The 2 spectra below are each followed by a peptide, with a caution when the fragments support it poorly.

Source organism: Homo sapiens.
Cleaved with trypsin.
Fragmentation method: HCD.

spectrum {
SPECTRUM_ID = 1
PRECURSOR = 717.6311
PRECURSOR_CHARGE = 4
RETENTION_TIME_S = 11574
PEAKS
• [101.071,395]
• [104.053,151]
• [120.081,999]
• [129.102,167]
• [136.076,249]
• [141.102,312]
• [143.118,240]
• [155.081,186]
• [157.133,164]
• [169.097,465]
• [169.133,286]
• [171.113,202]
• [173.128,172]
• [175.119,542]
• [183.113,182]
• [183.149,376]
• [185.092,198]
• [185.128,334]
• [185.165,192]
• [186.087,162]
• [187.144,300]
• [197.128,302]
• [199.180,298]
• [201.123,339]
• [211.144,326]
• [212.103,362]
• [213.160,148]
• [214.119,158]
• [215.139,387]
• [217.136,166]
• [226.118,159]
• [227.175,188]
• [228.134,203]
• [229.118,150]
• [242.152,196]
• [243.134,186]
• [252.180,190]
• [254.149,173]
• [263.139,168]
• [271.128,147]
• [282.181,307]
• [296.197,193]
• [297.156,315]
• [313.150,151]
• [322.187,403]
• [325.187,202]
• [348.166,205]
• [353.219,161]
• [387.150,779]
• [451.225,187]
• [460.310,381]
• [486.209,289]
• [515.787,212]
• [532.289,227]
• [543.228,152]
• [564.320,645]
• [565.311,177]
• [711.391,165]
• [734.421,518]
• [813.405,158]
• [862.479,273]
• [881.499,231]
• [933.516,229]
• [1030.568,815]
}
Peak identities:
175.119: y1
322.187: y2
451.225: y3
226.118: y3++
564.320: y4
734.421: y6
862.479: y7
933.516: y8
1030.568: y9
515.787: y9++
486.209: b7-H2O
543.228: b8-H2O
186.087: internal GAG
212.103: internal GPG
228.134: internal GGL
282.181: internal ALP
297.156: internal PAQ
325.187: internal PGGL
353.219: internal ALPA
101.071: imm(Q)
120.081: imm(F)
Interpretation: GGGGFGAGPGPGGLQSGQTIALPAQGLIEFR (prob. 90%)

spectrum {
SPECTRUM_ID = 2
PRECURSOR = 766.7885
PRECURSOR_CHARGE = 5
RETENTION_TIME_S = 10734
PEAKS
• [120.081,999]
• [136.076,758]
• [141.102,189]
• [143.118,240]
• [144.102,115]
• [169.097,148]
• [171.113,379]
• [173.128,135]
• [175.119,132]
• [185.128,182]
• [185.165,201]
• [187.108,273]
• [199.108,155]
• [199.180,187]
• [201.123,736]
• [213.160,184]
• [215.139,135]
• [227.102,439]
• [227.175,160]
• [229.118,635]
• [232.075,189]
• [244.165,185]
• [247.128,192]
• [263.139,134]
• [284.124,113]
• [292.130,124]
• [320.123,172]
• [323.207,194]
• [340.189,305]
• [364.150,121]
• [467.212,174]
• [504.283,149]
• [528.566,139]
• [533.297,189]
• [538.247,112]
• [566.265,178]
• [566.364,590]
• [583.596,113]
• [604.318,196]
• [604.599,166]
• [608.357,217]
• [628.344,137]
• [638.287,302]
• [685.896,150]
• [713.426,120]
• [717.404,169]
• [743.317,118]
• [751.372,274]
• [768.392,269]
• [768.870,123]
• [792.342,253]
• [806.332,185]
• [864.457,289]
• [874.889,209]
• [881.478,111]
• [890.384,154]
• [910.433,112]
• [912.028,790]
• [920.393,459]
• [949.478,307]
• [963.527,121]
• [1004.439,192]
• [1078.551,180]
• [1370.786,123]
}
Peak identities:
244.165: y2
566.364: y5
713.426: y6
1370.786: y13
685.896: y13++
912.028: y17++
608.357: y17+++
743.317: b12++
920.393: b15++
1004.439: b17++
340.189: a3
323.207: internal PPK
120.081: imm(F)
Interpretation: (ac)-VEPKSC(cam)DKTHTC(cam)PPC(cam)PAPELLGGPSVFLFPPKPK (prob. 50%) or another sequence or form (prob. 50%)